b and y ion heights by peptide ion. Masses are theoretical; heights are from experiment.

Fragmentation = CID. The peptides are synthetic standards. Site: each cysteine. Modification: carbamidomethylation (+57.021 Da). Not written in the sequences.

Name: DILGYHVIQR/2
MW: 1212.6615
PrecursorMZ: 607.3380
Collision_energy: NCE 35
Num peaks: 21
175.119 1 y1
229.118 9 b2
303.178 6 y2
326.698 10 y5(2+)
342.202 3 b3
399.224 9 b4
408.230 6 y6(2+)
416.262 22 y3
436.741 29 y7(2+)
493.283 100 y8(2+)
515.330 26 y4
549.825 31 y9(2+)
562.287 5 b5
652.389 55 y5
699.346 11 b6
798.414 13 b7
815.452 20 y6
872.474 56 y7
911.499 7 b8
985.558 18 y8
1039.557 6 b9

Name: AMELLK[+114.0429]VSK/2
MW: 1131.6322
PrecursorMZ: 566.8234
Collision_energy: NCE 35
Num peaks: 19
203.085 29 b2
234.145 27 y2
288.179 3 y4(2+)
332.127 38 b3
333.213 49 y3
344.721 2 y5(2+)
401.263 4 y6(2+)
445.212 33 b4
465.785 41 y7(2+)
493.771 3 b8(2+)
531.305 37 y8(2+)
558.296 63 b5
575.351 88 y4
688.435 100 y5
800.433 44 b6
801.519 83 y6
899.502 44 b7
930.562 96 y7
986.534 49 b8

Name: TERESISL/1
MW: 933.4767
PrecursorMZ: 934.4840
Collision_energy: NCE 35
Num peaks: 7
387.199 15 b3
516.241 13 b4
603.273 11 b5
704.394 100 y6
716.357 26 b6
803.389 33 b7
833.436 7 y7

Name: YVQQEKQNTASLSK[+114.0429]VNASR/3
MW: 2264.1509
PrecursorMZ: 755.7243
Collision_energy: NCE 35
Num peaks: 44
262.151 7 y2
263.139 7 b2
333.188 11 y3
391.198 9 b3
394.722 7 y6(2+)
438.238 22 y7(2+)
447.231 50 y4
494.780 14 y8(2+)
509.751 2 b8(2+)
519.256 6 b4
538.296 24 y9(2+)
546.299 78 y5
560.275 11 b9(2+)
573.815 6 y10(2+)
595.794 6 b10(2+)
624.339 8 y11(2+)
639.310 10 b11(2+)
648.299 20 b5
681.360 3 y12(2+)
695.852 6 b12(2+)
739.368 6 b13(2+)
776.394 3 b6
788.437 42 y6
809.437 24 y14(2+)
860.437 22 b14(2+)
873.958 16 y15(2+)
875.469 100 y7
904.452 6 b7
909.971 10 b15(2+)
937.988 10 y16(2+)
966.992 6 b16(2+)
988.553 21 y8
1002.017 41 y17(2+)
1018.495 7 b8
1046.027 4 b18(2+)
1051.551 1 y18(2+)
1075.585 45 y9
1119.543 6 b9
1146.623 12 y10
1190.580 15 b10
1247.670 2 y11
1277.612 8 b11
1390.696 8 b12
1477.728 4 b13